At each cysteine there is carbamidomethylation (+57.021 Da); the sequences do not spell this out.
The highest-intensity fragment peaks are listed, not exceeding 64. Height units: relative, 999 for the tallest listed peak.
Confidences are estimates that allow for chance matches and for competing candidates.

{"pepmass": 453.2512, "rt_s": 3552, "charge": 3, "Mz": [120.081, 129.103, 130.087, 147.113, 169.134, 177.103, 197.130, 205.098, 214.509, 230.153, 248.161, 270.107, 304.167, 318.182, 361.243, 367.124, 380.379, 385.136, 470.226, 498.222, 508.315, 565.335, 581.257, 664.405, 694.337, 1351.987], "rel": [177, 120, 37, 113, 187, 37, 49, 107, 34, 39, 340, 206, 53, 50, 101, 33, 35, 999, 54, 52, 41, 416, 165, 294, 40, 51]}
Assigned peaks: y1 (147.113) | y2 (248.161) | y3 (361.243) | y4 (508.315) | y5 (565.335) | y6 (664.405) | b2 (197.130) | b6 (581.257) | b7 (694.337) | y1-H2O (129.103) | y1-NH3 (130.087) | y2-H2O (230.153) | a2 (169.134) | GF-CO internal (177.103) | GF internal (205.098) | PGD internal (270.107) | VGF internal (304.167) | GFI internal (318.182) | PGDD internal (385.136) | PGDDI internal (498.222) | imm(F) (120.081)
Candidate: PVPGDDIVGFITK
Est. probability: 99%
Theoretical neutral mass: 1356.7289 Da; Matched intensity: 95%; From protein: GTP pyrophosphokinase (relA, O54408); Species: Bacillus subtilis; Neutral mass: 1356.732 Da; Peptide ends: one end was not made by the enzyme; Residues the ladder does not order: P1-V2, P3-D6

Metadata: Digestion enzyme: trypsin. Fragmentation: HCD.